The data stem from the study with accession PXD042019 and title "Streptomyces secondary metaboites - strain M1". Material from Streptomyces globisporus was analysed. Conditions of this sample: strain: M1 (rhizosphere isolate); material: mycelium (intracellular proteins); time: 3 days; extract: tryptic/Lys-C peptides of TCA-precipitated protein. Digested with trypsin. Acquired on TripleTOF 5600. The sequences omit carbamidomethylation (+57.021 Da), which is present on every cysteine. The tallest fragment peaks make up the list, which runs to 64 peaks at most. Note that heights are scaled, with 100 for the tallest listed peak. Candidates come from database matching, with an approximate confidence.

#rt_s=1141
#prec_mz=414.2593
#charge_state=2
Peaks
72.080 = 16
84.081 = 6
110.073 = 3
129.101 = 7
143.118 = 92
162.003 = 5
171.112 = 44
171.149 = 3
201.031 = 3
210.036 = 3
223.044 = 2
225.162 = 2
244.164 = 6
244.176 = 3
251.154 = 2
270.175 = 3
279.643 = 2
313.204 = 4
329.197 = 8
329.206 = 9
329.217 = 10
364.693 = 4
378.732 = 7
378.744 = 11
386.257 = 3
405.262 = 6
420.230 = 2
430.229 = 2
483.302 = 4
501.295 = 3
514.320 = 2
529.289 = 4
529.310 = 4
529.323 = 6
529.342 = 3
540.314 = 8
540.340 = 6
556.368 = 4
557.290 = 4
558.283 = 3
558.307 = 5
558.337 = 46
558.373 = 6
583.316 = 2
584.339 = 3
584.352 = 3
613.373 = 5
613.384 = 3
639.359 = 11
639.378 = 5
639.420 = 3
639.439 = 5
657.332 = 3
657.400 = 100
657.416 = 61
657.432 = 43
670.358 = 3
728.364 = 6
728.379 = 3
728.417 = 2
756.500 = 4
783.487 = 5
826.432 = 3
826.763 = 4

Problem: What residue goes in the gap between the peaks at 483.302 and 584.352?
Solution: A difference of 101.050 is observed; it matches threonine (T), residue mass 101.048.

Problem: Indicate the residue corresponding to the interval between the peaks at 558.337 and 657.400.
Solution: The peaks are 99.063 apart, matching valine (V) with residue mass 99.068.

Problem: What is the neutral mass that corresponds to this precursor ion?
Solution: The neutral mass is 826.504 Da, from (m/z − 1.00728) × 2.

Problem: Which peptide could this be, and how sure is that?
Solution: AVVGRTPK
How sure: 98%

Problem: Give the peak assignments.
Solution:
* 72.080 = Imm-V
* 84.081 = Imm-K-NH3
* 129.101 = y1-H2O+
* 143.118 = a2+
* 171.112 = b2+
* 244.164 = y2+
* 329.206 = y6++
* 378.744 = y7++
* 483.302 = b5+
* 558.337 = y5+
* 584.352 = b6+
* 657.400 = y6+

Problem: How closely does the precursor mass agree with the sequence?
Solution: The mass error is +1.9 ppm, as the calculated m/z is 414.2585.

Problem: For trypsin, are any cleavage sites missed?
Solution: The number of missed sites is 1: after R5.

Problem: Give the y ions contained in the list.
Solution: y2, y5, y6 and y7.

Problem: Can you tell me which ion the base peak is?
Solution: m/z 657.400 is due to y6+, that is, the last 6 residues (VGRTPK), charge 1+.